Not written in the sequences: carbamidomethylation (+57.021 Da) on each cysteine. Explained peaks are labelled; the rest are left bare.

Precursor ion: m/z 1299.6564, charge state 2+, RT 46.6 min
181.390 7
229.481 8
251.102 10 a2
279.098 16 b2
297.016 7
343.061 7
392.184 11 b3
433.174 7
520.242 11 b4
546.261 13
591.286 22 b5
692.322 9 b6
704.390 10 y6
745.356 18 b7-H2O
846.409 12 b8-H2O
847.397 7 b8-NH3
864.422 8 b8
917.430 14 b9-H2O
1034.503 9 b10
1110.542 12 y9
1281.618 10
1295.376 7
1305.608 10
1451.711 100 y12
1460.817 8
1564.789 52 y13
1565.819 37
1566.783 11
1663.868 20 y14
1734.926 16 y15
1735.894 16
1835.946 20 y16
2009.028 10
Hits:
  DYIQATATAVLPMLNYELSDEIK [99%]
Modifications: none
Elemental formula: C116H184N26O39S
Calculated monoisotopic mass: 2597.2935 Da
Explained intensity: 70%
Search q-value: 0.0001
Precursor neutral mass: 2597.298 Da

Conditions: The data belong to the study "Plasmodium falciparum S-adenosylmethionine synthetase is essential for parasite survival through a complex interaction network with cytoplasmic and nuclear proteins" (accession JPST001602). Recorded for this sample: organism: Plasmodium falciparum; strain: NF54; extract: streptavidin pull-down of biotinylated proteins; method: nanoLC-MS/MS Orbitrap Exploris 480 DDA positive mode. The protein sample was treated with trypsin for digestion. Which fragmentation method? HCD.